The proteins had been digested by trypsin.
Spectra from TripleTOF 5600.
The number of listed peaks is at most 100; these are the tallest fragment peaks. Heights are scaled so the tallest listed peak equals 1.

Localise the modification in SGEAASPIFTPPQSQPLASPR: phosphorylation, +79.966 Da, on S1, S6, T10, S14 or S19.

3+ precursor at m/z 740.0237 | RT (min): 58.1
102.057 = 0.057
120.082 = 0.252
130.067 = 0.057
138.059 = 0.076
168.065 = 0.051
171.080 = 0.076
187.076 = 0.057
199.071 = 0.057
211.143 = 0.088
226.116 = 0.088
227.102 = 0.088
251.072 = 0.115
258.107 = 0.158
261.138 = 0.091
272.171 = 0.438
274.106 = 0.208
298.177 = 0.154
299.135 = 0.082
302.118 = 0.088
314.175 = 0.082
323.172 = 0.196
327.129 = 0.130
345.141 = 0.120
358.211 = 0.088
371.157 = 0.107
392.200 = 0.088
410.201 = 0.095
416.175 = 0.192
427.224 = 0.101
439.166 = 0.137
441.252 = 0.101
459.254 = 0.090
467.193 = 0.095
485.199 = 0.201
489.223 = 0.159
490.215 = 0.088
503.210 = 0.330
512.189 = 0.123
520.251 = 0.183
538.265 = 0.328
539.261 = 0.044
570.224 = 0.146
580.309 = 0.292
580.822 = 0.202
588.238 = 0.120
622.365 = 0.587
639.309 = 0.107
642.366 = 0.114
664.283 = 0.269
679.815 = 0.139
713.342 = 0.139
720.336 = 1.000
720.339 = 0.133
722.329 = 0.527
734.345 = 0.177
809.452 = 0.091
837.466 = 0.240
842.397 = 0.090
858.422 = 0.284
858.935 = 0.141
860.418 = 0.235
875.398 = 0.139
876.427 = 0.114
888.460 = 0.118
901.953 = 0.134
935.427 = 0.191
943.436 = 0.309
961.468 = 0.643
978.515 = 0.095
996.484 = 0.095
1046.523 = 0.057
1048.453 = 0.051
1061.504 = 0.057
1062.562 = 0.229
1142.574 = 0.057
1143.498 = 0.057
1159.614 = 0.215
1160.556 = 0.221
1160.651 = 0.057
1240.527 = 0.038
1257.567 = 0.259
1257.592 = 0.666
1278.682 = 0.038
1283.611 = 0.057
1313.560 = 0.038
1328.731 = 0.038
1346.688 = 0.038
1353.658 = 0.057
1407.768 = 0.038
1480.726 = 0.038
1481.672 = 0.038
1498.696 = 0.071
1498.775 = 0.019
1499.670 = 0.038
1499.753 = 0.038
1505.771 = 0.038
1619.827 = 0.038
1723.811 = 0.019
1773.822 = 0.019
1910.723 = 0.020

Site assignment: S19 (SGEAASPIFTPPQSQPLAS[+79.9663]PR). The ion evidence from y3 at 439.166, y6 at 720.339 and b15 at 1498.696 matches a modified S19 and not a modification on S14. The fragment evidence, b10 at 961.468, y10 at 1160.556 and y11 at 1257.592, agrees with S19 but not with T10. A fit to b6 at 503.210, b10 at 961.468 and y11 at 1257.592 is obtained with S19 and not with S6.

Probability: 99%
Annotation: 1257.592 = y11, 961.468 = b10, 622.365 = y6-H3PO4, 272.171 = y2, 503.210 = b6, 943.436 = b10-H2O, 580.309 = y11-H3PO4++, 858.422 = y15++, 120.082 = immonium F, 837.466 = y8-H3PO4, 860.418 = b9, 1062.562 = y10-H3PO4, 1160.556 = y10, 1159.614 = y11-H3PO4, 274.106 = b3, 485.199 = b6-H2O, 323.172 = int(PPQ), 416.175 = b5, 935.427 = y8, 734.345 = parent-NH3+++, 258.107 = int(GEA), 713.342 = b8, 679.815 = y12++, 439.166 = y3, 901.953 = y16++, 720.339 = y6, 327.129 = b4-H2O, 345.141 = b4, 888.460 = y17-H3PO4++, 410.201 = int(PPQS), 809.452 = y15-H3PO4++, 842.397 = b9-H2O, 226.116 = int(PQ), 211.143 = int(PI), 358.211 = int(PIF), 1498.696 = b15, 1143.498 = y10-NH3, 1283.611 = b13, 1353.658 = b14-NH3, 1480.726 = b15-H2O, 1481.672 = b15-NH3